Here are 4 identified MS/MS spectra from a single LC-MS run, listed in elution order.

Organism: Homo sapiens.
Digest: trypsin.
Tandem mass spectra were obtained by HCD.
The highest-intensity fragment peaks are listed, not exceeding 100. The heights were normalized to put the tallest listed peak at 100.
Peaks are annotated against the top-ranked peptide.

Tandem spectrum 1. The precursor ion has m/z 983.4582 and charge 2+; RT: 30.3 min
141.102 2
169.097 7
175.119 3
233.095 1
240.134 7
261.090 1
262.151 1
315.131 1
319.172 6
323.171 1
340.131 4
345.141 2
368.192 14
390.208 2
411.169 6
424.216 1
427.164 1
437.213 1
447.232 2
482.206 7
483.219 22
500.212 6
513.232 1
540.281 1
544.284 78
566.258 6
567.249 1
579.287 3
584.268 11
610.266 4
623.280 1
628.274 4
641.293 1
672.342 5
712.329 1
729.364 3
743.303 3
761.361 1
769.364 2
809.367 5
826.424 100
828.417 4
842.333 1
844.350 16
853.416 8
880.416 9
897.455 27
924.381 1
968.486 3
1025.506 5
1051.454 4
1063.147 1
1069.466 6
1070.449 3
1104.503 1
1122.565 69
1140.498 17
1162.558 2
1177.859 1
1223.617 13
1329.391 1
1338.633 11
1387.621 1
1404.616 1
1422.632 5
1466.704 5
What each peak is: 175.12 y1+ | 262.15 y2+ | 319.17 y3+ | 390.21 y4+ | 447.23 y5+ | 544.28 y6+ | 672.34 y7+ | 729.36 y8+ | 826.42 y9+ | 897.46 y10+ | 968.49 y11+ | 1025.51 y12+ | 1122.57 y13+ | 1223.62 y14+ | 1338.63 y15+ | 1466.70 y16+ | 769.36 y17++ | 853.42 y19++ | 261.09 b2+ | 500.21 b5+ | 628.27 b6+ | 743.30 b7+ | 844.35 b8+ | 1069.47 b11+ | 1140.50 b12+ | 1422.63 b15+ | 340.13 b3-H2O+ | 411.17 b4-H2O+ | 482.21 b5-H2O+ | 610.27 b6-H2O+ | 924.38 b9-NH3+ | 1051.45 b11-H2O+ | 1404.62 b15-H2O+ | 233.10 a2+ | 141.10 internal PA-CO | 169.10 internal PA | 240.13 internal PAA | 315.13 internal AQD | 345.14 internal QDT | 368.19 internal PAAQ | 437.21 internal PGQPG | 483.22 internal PAAQD | 584.27 internal PAAQDT
Leading candidate: Q(deam)MPAAQDTPGAAPGQPGAGSR
Certainty: 99%
Precursor mass error: +0.4 ppm
Residues the ladder does not order: Q1-M2, P3-A4

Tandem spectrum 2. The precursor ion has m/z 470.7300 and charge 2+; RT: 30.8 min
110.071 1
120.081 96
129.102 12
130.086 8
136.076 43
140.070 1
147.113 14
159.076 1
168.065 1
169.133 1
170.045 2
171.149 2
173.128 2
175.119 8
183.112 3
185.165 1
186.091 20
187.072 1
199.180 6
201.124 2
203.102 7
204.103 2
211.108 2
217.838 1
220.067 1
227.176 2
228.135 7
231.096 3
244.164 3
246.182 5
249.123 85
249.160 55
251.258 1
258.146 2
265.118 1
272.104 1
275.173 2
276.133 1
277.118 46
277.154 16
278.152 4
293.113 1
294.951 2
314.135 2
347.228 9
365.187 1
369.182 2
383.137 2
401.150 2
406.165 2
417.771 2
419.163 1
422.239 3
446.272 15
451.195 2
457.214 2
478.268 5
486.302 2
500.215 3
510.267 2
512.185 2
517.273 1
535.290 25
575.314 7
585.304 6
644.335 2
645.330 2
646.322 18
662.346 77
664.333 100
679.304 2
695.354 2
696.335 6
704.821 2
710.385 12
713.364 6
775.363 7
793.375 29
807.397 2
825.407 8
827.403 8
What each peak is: 147.11 y1+ | 246.18 y2+ | 347.23 y3+ | 478.27 y4+ | 535.29 y5+ | 664.33 y6+ | 793.38 y7+ | 277.12 b2+ | 406.17 b3+ | 129.10 y1-H2O+ | 130.09 y1-NH3+ | 646.32 y6-H2O+ | 775.36 y7-H2O+ | 249.12 a2+ | 159.08 internal EG-CO | 173.13 internal TV-CO | 183.11 internal TV-H2O | 187.07 internal EG | 201.12 internal TV | 120.08 immonium F
Leading candidate: FEEGMTVK
Certainty: 90%
Precursor mass error: +8.8 ppm
Residues the ladder does not order: none

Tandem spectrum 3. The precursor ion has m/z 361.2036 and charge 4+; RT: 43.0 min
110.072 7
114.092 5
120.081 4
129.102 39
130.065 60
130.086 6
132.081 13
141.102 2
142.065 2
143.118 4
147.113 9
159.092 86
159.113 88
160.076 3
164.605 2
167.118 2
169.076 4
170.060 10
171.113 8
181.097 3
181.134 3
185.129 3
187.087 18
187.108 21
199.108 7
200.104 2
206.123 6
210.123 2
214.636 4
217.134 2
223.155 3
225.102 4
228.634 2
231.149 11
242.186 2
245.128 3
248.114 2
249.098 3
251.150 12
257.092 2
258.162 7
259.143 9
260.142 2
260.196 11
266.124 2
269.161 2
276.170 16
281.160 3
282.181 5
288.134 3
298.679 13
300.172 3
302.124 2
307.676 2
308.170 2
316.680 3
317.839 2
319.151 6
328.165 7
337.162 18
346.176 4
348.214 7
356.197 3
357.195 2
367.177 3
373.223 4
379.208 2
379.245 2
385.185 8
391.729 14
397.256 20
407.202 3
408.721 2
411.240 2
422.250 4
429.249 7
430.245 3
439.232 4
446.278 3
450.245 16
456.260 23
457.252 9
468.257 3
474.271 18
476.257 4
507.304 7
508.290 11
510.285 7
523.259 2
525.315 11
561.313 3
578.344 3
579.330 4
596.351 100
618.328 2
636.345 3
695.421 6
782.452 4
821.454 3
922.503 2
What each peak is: 147.11 y1+ | 260.20 y2+ | 397.26 y3+ | 525.32 y4+ | 596.35 y5+ | 298.68 y5++ | 695.42 y6+ | 348.21 y6++ | 782.45 y7+ | 391.73 y7++ | 357.20 y9+++ | 276.17 b2+ | 373.22 b3+ | 474.27 b4+ | 129.10 y1-H2O+ | 130.09 y1-NH3+ | 242.19 y2-H2O+ | 379.25 y3-H2O+ | 507.30 y4-H2O+ | 508.29 y4-NH3+ | 579.33 y5-NH3+ | 476.26 y8-NH3++ | 258.16 b2-H2O+ | 259.14 b2-NH3+ | 356.20 b3-NH3+ | 456.26 b4-H2O+ | 228.63 b4-H2O++ | 450.25 b8-H2O++ | 446.28 a4+ | 143.12 internal VA-CO | 159.11 internal SV-CO | 171.11 internal VA | 181.10 internal PT-H2O | 187.11 internal SV | 199.11 internal PT | 200.10 internal AQ | 217.13 internal FP-CO | 223.16 internal HL-CO | 245.13 internal FP | 251.15 internal HL | 266.12 internal QH | 288.13 internal TW | 328.17 internal FPT-H2O | 337.16 internal AQH | 346.18 internal FPT | 367.18 internal PTW-H2O | 379.21 internal QHL | 385.19 internal PTW | 110.07 immonium H | 120.08 immonium F | 159.09 immonium W
Leading candidate: KFPTWSVAQHLK
Certainty: 99%
Precursor mass error: -1.7 ppm
Residues the ladder does not order: K1-F2

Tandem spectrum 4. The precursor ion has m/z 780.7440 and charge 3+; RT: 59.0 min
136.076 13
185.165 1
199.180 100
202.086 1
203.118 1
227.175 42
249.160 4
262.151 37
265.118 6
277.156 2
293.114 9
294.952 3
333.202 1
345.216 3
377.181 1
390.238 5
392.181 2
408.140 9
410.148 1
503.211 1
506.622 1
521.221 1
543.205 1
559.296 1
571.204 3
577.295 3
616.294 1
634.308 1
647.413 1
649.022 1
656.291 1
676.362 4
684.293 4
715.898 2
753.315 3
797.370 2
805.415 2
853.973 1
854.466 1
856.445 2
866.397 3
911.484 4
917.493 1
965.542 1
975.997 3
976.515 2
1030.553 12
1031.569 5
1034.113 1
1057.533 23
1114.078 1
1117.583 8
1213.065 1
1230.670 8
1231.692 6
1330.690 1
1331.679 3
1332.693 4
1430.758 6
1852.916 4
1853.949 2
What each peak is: 262.15 y2+ | 377.18 y3+ | 577.30 y5+ | 676.36 y6+ | 1030.55 y9+ | 1117.58 y10+ | 559.30 y10++ | 1230.67 y11+ | 715.90 y13++ | 853.97 y15++ | 911.48 y16++ | 976.00 y17++ | 1057.53 y18++ | 1114.08 y19++ | 227.18 b2+ | 390.24 b3+ | 634.31 b5+ | 797.37 b6+ | 616.29 b5-H2O+ | 199.18 a2+ | 249.16 internal IY-CO | 265.12 internal YE-CO | 277.16 internal IY | 293.11 internal YE | 392.18 internal DYI | 408.14 internal YED | 521.22 internal IYED | 571.20 internal YEDY | 136.08 immonium Y
Leading candidate: IIYEDYISILSPKEVSLDSR
Certainty: 90%
Precursor mass error: -6.8 ppm
Residues the ladder does not order: S8-I9, P12-E14, S16-L17, S19-R20